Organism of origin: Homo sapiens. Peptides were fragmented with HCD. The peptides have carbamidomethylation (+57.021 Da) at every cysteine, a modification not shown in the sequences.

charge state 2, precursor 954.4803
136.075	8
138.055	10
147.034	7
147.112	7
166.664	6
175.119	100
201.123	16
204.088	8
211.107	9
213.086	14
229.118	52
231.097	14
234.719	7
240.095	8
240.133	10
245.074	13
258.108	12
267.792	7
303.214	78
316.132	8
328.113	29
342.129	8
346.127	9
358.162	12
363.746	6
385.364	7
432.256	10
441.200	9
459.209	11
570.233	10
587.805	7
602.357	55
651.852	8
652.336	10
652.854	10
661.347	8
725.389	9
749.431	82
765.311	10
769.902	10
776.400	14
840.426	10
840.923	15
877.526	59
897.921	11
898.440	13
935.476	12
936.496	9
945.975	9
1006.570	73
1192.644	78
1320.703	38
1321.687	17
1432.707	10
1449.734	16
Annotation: 175.119 = y(1), 201.123 = a(2), 211.107 = b(2)-H2O, 213.086 = internal ET-H2O, 229.118 = b(2), 231.097 = internal ET, 258.108 = internal EQ, 303.214 = y(2), 316.132 = internal WE, 328.113 = internal DET-H2O, 346.127 = internal DET, 358.162 = b(3), 432.256 = y(3), 441.200 = b(4)-H2O, 459.209 = b(4), 570.233 = b(5)-H2O, 602.357 = y(5), 651.852 = y(10)-H2O++, 652.336 = y(10)-NH3++, 749.431 = y(6), 840.426 = y(13)++, 840.923 = y(13)++ M+1, 877.526 = y(7), 945.975 = precursor-NH3++, 1006.570 = y(8), 1192.644 = y(9), 1320.703 = y(10), 1432.707 = y(11)-NH3, 1449.734 = y(11)
Best hit: LDETEQWEKFGLEKR
Assignment confidence: high, 99%
Modified residues: none
Elemental formula: C85H130N22O28
Theoretical neutral mass: 1906.9425 Da
Taxon: Homo sapiens
Observed mass: 1906.946 Da
Residues whose order the peaks leave open: L1-D2, G11-L12